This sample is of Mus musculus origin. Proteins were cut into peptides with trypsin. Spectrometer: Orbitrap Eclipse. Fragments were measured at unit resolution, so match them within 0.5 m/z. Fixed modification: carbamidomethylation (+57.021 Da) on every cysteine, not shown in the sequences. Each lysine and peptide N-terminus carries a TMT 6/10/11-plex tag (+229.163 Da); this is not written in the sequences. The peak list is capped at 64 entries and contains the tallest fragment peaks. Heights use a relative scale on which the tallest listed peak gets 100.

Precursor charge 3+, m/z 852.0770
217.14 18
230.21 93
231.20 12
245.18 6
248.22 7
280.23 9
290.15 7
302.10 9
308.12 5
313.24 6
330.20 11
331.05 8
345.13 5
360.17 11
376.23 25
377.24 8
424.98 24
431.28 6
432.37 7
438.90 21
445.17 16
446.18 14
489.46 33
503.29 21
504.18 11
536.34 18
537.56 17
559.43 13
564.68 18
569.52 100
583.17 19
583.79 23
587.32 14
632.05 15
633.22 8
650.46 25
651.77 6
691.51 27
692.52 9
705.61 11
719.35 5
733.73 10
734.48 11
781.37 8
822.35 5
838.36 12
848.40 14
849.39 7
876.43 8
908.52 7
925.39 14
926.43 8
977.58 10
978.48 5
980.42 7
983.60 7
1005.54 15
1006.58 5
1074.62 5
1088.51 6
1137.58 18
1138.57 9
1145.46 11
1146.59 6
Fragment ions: y1 = 376.23 | y2 = 536.34 | y3 = 650.46 | y4 = 781.37 | y5 = 838.36 | y6 = 925.39 | y7 = 1088.51 | y8 = 1145.46 | b1 = 587.32 | b3 = 876.43 | b3²⁺ = 438.90 | b4 = 1005.54 | b4²⁺ = 503.29 | b5²⁺ = 583.79 | b6²⁺ = 632.05 | b7²⁺ = 705.61 | b8²⁺ = 733.73 | a1 = 559.43 | a2 = 719.35 | a3 = 848.40 | a5 = 1137.58 | y1 M+1 = 377.24 | y6 M+1 = 926.43 | b4 M+1 = 1006.58 | y8 M+1 = 1146.59
Candidate peptides:
* KCEECPFGYSGMNCK (confidence 99%)
Molecular formula: C100[13C]12H175N24[15N]3O32S4
Monoisotopic mass: 2553.2093 Da
Cleavages seen: 13 of 14
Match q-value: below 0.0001
From protein: Mucin-13 (Muc13, P19467)
Location: 465-479
Measured neutral mass: 2553.209 Da
Order not fixed by the main ion series: C2-E3